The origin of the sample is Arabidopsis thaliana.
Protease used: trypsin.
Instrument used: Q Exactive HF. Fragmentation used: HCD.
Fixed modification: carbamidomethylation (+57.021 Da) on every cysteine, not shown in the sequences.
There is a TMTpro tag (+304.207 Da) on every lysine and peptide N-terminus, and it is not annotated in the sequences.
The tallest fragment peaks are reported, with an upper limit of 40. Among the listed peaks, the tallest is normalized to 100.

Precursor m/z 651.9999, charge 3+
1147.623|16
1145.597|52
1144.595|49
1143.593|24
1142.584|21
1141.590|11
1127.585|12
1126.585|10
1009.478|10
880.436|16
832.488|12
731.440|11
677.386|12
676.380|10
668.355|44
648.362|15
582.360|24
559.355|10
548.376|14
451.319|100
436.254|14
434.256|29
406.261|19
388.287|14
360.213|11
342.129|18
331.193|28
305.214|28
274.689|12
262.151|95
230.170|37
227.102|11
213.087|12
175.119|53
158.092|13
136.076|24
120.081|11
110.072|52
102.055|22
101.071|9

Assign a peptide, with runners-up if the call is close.
TFDPDEPEHMK [99%]

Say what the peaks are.
- 102.055: imm E
- 110.072: imm H
- 120.081: imm F
- 305.214: tag ion
- 342.129: internal PDE
- 360.213: y_3(2+)
- 406.261: b_1
- 451.319: y_1
- 582.360: y_2
- 668.355: b_3
- 880.436: b_5
- 1009.478: b_6